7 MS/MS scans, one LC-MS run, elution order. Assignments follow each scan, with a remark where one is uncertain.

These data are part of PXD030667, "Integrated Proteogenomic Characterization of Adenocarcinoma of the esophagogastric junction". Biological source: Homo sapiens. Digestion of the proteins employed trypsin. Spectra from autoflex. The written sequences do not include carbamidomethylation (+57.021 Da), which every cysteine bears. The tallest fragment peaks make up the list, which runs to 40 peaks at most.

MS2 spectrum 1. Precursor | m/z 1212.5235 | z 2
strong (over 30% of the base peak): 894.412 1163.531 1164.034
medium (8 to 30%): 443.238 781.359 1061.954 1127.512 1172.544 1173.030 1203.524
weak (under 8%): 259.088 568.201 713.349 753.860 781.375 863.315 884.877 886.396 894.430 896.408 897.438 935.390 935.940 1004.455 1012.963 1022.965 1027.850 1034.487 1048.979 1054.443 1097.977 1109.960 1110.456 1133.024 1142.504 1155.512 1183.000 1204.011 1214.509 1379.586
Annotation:
* 443.24 = y4
* 896.41 = y9
* 781.38 = y15++
* 894.41 = y17++
* 1061.95 = y20++
* 863.32 = b8
* 781.36 = y8-H2O
* 1034.49 = y10-H2O
* 935.94 = y18-H3PO4++
* 1012.96 = y20-H3PO4++
* 1163.53 = precursor-H3PO4++
* 1203.52 = precursor-H2O++
* 1204.01 = precursor-NH3++
* 1164.03 = precursor-H3PO4++ isotope
What it could be:
1. TEAPGT[Phospho]PEGPEPERPSPGDGNPR (very likely)
Formula: C97H151N30O41P
Precursor error: -2.7 ppm
Species: Homo sapiens
Order not shown by the fragments: T1-A3, P4-T6, P7-E8, G9-R14, P15-D19, G20-R23

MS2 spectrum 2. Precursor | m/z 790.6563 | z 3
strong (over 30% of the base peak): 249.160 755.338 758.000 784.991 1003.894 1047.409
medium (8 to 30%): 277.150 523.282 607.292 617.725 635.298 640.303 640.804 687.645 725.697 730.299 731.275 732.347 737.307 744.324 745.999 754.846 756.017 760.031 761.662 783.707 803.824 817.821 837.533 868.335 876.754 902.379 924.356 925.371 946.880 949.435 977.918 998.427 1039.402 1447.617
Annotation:
* 640.30 = y11++
* 803.82 = y13++
* 868.34 = y14++
* 1003.89 = y17++
* 1047.41 = y18++
* 277.15 = b2
* 635.30 = b6
* 924.36 = b16++
* 998.43 = y18-H3PO4++
* 249.16 = a2
* 758.00 = precursor-H3PO4+++
* 784.99 = precursor-NH3+++
* 640.80 = y11++ isotope
What it could be:
1. YISDGVECS[Phospho]PPAS[Phospho]PARPNHR (very likely)
Formula: C93H146N30O37P2S
Precursor error: -8.0 ppm
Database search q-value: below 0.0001
Species: Homo sapiens
Order not shown by the fragments: Y1-I2, D4-V6, C8-S9, P10-R16, P17-R20

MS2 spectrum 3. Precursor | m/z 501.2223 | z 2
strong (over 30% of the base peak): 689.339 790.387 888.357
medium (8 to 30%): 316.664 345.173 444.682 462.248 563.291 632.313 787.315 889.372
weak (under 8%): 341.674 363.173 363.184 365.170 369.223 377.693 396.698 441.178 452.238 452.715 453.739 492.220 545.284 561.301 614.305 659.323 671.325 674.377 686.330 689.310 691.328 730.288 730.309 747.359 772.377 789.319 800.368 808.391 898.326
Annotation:
* 363.18 = y3
* 462.25 = y4
* 563.29 = y5
* 730.29 = y6
* 787.32 = y7
* 888.36 = y8
* 444.68 = y8++
* 545.28 = y5-H2O
* 632.31 = y6-H3PO4
* 316.66 = y6-H3PO4++
* 689.34 = y7-H3PO4
* 345.17 = y7-H3PO4++
* 790.39 = y8-H3PO4
* 452.24 = precursor-H3PO4++
* 492.22 = precursor-H2O++
What it could be:
1. LTGS[Phospho]TVGMR (very likely)
Formula: C37H69N12O16PS
Precursor error: -11.2 ppm
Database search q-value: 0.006
Species: Homo sapiens
Order not shown by the fragments: G7-R9

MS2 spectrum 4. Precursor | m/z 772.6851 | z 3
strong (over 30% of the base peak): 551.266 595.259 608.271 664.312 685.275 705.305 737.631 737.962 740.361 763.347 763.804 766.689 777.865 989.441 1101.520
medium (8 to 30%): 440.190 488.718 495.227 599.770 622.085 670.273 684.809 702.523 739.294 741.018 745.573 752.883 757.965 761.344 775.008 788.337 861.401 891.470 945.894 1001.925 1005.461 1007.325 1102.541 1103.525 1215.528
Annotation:
* 1101.52 = y10
* 551.27 = y10++
* 664.31 = y12++
* 861.40 = y16++
* 595.26 = b4
* 763.35 = b6
* 989.44 = b8
* 495.23 = b8++
* 1215.53 = b10
* 608.27 = b10++
* 891.47 = b8-H3PO4
* 766.69 = precursor-H2O+++
What it could be:
1. EKRT[Phospho]PAPEPEPCEASELPAK (toss-up)

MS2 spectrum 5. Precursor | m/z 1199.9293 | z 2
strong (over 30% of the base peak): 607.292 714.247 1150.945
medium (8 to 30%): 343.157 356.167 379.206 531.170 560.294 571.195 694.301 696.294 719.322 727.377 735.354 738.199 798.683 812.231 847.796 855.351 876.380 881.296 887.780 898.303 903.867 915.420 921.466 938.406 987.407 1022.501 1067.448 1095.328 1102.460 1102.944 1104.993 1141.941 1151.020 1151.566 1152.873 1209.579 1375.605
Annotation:
* 379.21 = y3
* 607.29 = y5
* 735.35 = y6
* 921.47 = y8
* 1022.50 = y9
* 1151.57 = y10
* 812.23 = b7
* 714.25 = b7-H3PO4
* 847.80 = b16-H3PO4++
* 887.78 = b16-H2O++
* 1150.95 = precursor-H3PO4++
What it could be:
1. YGGDS[Phospho]DHPS[Phospho]DGETSVQPMMTK (very likely)
Formula: C91H141N25O43P2S2
Precursor error: -3.8 ppm
Species: Homo sapiens
Order not shown by the fragments: Y1-H7, P8-G11, S14-V15, P17-M18, M19-K21

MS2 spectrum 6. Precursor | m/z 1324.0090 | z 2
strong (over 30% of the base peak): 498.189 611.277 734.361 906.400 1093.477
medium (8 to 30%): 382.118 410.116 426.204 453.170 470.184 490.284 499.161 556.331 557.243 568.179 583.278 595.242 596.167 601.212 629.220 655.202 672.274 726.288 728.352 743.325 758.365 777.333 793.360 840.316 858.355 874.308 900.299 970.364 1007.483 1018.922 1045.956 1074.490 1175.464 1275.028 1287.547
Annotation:
* 490.28 = y4
* 734.36 = y6
* 906.40 = y8
* 596.17 = b6
* 1074.49 = y9-H2O
* 498.19 = b6-H3PO4
* 611.28 = b7-H3PO4
* 568.18 = a6
* 1275.03 = precursor-H3PO4++
What it could be:
1. NAS[Phospho]DGALMDDNQNEWGDEDLETK (toss-up)

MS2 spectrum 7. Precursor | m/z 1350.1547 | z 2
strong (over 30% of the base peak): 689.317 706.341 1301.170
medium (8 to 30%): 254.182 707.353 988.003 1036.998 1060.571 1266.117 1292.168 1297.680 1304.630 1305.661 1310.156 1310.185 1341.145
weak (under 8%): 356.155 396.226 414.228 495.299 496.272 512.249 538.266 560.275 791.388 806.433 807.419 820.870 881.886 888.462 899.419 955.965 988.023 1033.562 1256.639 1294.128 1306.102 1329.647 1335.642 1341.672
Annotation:
* 538.27 = y4
* 706.34 = y6
* 1304.63 = y12
* 414.23 = b4
* 791.39 = b7
* 1060.57 = b9
* 689.32 = y6-NH3
* 888.46 = y8-H2O
* 396.23 = b4-H2O
* 495.30 = b5-H2O
* 496.27 = b5-NH3
* 1297.68 = b12-H3PO4
* 1037.00 = b19-H2O++
* 1301.17 = precursor-H3PO4++
* 1341.15 = precursor-H2O++
What it could be:
1. VNVTVDYIRPAS[Phospho]PATETVPAFSER (very likely)
Formula: C116H184N31O41P
Precursor error: -2.0 ppm
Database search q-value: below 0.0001
Species: Homo sapiens
Order not shown by the fragments: V1-T4, V5-Y7, I8-R9, P10-S12, P13-V18, P19-A20, F21-R24